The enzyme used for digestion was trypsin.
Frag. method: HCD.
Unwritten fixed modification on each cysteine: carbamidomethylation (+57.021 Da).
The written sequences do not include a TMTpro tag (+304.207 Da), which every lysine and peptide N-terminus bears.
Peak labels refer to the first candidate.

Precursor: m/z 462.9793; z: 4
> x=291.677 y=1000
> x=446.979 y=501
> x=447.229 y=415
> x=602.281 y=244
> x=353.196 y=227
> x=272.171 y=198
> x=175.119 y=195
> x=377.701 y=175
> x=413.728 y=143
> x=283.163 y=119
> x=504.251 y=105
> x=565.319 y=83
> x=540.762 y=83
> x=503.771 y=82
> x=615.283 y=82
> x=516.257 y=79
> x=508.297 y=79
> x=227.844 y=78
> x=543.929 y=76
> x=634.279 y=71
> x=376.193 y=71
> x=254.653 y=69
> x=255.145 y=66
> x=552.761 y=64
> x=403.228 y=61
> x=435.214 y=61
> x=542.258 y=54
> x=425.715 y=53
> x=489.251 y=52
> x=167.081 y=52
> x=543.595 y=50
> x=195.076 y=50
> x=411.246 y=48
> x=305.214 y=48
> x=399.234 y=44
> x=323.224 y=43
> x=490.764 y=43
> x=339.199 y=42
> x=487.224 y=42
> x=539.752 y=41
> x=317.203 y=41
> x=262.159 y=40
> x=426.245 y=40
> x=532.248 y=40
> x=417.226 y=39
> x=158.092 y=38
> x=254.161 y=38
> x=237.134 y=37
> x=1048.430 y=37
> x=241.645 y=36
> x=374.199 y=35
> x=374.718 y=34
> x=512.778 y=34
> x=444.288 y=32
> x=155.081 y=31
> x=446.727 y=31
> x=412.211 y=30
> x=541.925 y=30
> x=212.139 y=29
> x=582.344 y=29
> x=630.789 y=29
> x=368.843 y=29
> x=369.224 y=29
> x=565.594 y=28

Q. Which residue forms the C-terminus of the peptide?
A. R, arginine.

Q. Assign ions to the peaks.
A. 175.119 y1, 272.171 y2, 582.344 y5, 291.677 y5^2+, 377.701 y7^2+, 435.214 y8^2+, 353.196 b3^2+, 417.226 b4^2+, 634.279 b8^2+, 158.092 y1-NH3, 254.161 y2-H2O, 255.145 y2-NH3, 411.246 y3-NH3, 508.297 y4-NH3, 254.653 y4-NH3^2+, 565.319 y5-NH3, 283.163 y5-NH3^2+, 446.979 precursor-CH4SO^4+, 155.081 internal GP, 305.214 whole tag, 447.229 precursor-CH4SO^4+ 13C

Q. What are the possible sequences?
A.
#1 REDQM[Oxidation]DGDGPRPR [99%]

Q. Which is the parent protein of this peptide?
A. Surfeit locus protein 2 (SURF2, Q15527), residues 135 to 147.

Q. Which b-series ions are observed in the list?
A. b3, b4 and b8.

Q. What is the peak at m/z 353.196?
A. Assignment for m/z 353.196: b3^2+, i.e. the first 3 residues (RED), charge 2+.

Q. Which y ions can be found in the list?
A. y1, y2, y5, y7 and y8.